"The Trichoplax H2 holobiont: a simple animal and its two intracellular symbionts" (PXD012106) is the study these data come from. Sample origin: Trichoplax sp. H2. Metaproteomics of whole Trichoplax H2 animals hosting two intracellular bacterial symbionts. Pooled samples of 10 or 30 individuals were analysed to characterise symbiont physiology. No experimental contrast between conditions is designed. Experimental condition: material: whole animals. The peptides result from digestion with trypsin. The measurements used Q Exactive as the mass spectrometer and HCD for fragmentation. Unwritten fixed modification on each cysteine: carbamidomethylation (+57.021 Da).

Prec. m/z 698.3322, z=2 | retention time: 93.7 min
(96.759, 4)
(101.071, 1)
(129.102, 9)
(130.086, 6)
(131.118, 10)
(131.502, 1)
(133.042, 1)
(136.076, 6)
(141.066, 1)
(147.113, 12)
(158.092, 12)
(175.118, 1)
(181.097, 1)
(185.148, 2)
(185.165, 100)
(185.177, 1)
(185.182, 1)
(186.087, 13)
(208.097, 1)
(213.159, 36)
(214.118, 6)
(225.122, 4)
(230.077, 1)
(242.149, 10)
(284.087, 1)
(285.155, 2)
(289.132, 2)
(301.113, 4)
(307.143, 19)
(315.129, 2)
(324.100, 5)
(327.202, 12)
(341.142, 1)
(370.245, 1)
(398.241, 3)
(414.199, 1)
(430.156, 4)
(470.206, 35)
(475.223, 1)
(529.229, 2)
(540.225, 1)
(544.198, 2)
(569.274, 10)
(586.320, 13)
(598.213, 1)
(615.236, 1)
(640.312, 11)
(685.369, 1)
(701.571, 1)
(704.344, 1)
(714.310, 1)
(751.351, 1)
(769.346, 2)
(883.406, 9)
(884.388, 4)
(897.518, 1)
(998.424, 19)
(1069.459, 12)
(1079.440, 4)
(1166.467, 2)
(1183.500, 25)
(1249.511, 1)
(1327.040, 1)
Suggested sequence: LVNADNEAVYCK (99%)
PTMs: only the fixed ones; Order taken from the database: L1-V2, D5-E7
Matched peaks: 129.102 is y1-H2O, 130.086 is y1-NH3, 133.042 is immonium C(cam), 136.076 is immonium Y, 147.113 is y1, 158.092 is int NA-CO, 185.165 is a2, 186.087 is int NA, 213.159 is b2, 214.118 is int VN, 230.077 is int DN, 285.155 is int VNA, 289.132 is y2-H2O, 301.113 is int NAD, 307.143 is y2, 315.129 is int NEA, 324.100 is int YC, 327.202 is b3, 370.245 is a4, 398.241 is b4, 414.199 is int NEAV, 430.156 is int ADNE, 470.206 is y3, 569.274 is y4, 640.312 is y5, 998.424 is y8, 1069.459 is y9, 1166.467 is y10-NH3, 1183.500 is y10